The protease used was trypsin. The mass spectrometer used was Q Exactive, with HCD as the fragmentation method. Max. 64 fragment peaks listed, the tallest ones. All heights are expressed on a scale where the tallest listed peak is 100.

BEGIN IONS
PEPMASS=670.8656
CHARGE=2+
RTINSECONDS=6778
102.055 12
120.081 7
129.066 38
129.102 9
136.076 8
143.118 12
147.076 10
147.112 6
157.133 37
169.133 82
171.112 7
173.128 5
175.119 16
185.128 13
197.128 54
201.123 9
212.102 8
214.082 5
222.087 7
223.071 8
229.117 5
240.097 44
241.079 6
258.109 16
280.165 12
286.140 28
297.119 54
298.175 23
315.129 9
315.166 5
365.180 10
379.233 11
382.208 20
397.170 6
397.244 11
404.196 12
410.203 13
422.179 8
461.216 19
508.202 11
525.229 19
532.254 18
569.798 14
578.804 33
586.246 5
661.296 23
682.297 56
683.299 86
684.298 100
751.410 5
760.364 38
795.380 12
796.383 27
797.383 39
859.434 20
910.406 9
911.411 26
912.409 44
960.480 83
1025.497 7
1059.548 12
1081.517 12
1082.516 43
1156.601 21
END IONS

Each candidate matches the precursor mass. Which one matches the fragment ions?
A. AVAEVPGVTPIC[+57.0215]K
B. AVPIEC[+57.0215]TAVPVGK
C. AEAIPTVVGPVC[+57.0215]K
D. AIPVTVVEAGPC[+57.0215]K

Best fit: D
Per candidate, the matched b and y ions number 2 for A, 3 for B, 1 for C and 12 for D.

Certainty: 0.99
Peak assignments: [(102.055, "immonium E"), (129.102, "y1-H2O"), (147.112, "y1"), (157.133, "a2"), (185.128, "b2"), (240.097, "internal-EAG-H2O"), (258.109, "internal-EAG"), (280.165, "internal-PVT-H2O"), (298.175, "internal-PVT"), (397.244, "internal-PVTV"), (404.196, "y3"), (461.216, "y4"), (532.254, "y5"), (569.798, "y11-H2O 2+"), (578.804, "y11 2+"), (661.296, "y6"), (760.364, "y7"), (859.434, "y8"), (960.480, "y9"), (1059.548, "y10"), (1156.601, "y11")]